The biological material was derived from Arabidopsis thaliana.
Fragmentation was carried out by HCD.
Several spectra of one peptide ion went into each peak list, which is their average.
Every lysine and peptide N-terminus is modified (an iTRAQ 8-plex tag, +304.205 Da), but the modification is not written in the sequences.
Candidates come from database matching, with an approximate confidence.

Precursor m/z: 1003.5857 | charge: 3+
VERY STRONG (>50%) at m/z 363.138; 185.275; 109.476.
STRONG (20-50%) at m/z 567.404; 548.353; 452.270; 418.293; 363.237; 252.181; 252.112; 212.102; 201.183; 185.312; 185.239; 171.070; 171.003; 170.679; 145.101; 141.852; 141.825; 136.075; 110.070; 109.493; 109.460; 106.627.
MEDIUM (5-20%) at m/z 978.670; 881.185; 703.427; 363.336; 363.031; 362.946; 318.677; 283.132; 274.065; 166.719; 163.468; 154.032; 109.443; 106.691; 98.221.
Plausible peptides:
1. LLGDVTIAN[Deamidated]GGVMPNIHNLLLPK: 45%
2. LLGDVTIANGGVMPN[Deamidated]IHNLLLPK: 10%
3. LLGDVTIANGGVMPNIHN[Deamidated]LLLPK: 5%
The doubt is over which residue is modified.
Fragment annotation (best match):
110.070: Imm-H
418.293: b1+
548.353: y2+
703.427: b4+